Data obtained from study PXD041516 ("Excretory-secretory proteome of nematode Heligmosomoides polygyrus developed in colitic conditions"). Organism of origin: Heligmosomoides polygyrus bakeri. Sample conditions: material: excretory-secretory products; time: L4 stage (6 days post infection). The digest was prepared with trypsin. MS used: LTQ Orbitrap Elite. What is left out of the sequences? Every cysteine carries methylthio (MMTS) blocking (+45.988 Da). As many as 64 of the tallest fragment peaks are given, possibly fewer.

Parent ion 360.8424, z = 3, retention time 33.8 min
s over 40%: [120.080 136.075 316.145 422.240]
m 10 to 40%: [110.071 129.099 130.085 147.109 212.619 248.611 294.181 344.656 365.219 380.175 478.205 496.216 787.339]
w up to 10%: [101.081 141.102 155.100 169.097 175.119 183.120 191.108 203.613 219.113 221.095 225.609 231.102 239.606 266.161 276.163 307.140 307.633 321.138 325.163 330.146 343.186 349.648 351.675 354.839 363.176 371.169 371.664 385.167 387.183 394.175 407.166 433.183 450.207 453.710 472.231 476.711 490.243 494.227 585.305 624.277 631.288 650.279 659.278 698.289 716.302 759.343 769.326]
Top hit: HKDDYGAFK - 99%
Calculated monoisotopic mass: 1079.5036 Da; Organism: Heligmosomoides polygyrus
Fragment matches: [(110.07, "Imm-H"), (120.08, "Imm-F"), (130.09, "y1-NH3"), (136.08, "Imm-Y"), (219.11, "AF internal"), (221.10, "YG internal"), (239.61, "b4-H2O++"), (248.61, "b4++"), (266.16, "b2"), (294.18, "y2"), (321.14, "b5-H2O++"), (330.15, "b5++"), (349.65, "b6-H2O++"), (354.84, "parent-H2O+++"), (363.18, "b3-H2O"), (365.22, "y3"), (385.17, "b7-H2O++"), (394.18, "b7++"), (422.24, "y4"), (472.23, "y8++"), (478.21, "b4-H2O"), (496.22, "b4"), (585.31, "y5"), (631.29, "a5"), (659.28, "b5"), (698.29, "b6-H2O"), (716.30, "b6"), (759.34, "a7"), (769.33, "b7-H2O"), (787.34, "b7")]